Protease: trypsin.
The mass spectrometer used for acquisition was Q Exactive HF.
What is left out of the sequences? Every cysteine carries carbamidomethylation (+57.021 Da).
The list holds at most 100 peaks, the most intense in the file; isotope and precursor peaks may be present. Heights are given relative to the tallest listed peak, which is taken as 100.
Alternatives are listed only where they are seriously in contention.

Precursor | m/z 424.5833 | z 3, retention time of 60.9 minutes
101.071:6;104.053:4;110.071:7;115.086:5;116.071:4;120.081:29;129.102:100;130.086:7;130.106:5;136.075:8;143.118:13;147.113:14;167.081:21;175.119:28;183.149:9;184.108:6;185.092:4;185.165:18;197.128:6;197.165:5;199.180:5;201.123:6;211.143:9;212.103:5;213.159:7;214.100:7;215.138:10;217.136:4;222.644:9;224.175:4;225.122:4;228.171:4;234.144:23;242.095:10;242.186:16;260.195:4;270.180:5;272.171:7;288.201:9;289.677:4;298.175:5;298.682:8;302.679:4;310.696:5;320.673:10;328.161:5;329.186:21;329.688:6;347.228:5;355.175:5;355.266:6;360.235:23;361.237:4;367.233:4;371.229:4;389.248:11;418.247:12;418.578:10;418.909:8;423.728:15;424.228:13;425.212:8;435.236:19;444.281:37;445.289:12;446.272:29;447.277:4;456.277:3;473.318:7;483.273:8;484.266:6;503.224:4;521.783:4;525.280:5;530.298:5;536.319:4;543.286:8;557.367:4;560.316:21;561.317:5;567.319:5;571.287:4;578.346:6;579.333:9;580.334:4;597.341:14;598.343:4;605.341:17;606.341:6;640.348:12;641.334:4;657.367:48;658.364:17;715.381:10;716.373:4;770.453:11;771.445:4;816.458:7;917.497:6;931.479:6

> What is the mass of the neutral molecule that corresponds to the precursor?
In daltons, 1270.728, from (m/z − 1.00728) × 3.

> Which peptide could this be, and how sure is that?
#1 IVKDMQLPLSK 98%

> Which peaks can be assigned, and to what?
* 101.071 = imm(Q)
* 104.053 = imm(M)
* 129.102 = y1-H2O+
* 130.086 = y1-NH3+
* 130.106 = y1-H2O+ isotope
* 147.113 = y1+
* 185.165 = a2+
* 213.159 = b2+
* 222.644 = y4++
* 234.144 = y2+
* 270.180 = y5-H2O++
* 347.228 = y3+
* 444.281 = y4+
* 456.277 = b4+
* 521.783 = y9-NH3++
* 530.298 = y9++
* 557.367 = y5+
* 715.381 = b6+
* 816.458 = y7+
* 931.479 = y8+
Probably co-isolated: QMLKLPNGTIR (3+), giving y1+ 175.119, y2+ 288.201, y3+ 389.248, y4+ 446.272, y5+ 560.316, y6+ 657.367, y7+ 770.453